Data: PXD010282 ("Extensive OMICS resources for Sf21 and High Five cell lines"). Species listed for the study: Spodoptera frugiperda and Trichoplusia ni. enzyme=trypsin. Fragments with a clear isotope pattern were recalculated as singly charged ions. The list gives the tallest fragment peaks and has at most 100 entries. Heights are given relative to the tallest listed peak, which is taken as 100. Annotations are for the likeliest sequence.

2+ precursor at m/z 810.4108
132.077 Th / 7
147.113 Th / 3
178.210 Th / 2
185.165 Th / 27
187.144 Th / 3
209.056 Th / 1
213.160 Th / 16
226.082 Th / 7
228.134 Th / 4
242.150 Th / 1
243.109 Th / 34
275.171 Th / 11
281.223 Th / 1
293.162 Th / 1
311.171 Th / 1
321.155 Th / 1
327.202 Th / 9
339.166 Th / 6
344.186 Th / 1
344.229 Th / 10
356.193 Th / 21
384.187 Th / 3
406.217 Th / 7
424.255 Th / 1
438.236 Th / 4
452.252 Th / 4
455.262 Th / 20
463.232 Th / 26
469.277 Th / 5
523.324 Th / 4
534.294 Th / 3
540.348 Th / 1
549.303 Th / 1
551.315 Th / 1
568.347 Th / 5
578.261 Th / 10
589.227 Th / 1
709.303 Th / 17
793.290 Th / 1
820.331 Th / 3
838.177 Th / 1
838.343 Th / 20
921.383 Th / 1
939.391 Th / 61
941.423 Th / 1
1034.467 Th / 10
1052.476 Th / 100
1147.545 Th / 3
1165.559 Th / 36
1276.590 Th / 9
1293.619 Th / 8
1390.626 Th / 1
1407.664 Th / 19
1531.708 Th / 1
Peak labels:
y1 +K 147.113
y3 +GA 275.171
y4 +M 406.217
y5 +G 463.232
y6 +D 578.261
y7 +M 709.303
y8 +E 838.343
y9 +T 939.391
y10 +L 1052.476
y11 +I 1165.559
y12 +Q 1293.619
y13 +N 1407.664
b2 +VI 213.160
b3 +N 327.202
b4 +Q 455.262
b5 +I 568.347
y8-H2O 820.331
y9-H2O 921.383
y10-H2O 1034.467
y11-H2O 1147.545
y12-NH3 1276.590
y13-NH3 1390.626
b4-NH3 438.236
b5-NH3 551.315
a2 185.165
a5 540.348
internal IN 228.134
internal QI 242.150
internal NQ 243.109
internal INQ 356.193
internal INQI 469.277
Candidate: VINQILTEMDGMGAK, very high
Monoisotopic mass: 1618.8059 Da
Explained intensity: 89%
Backbone bonds with an ion: 12 of 14
Observed mass: 1618.807 Da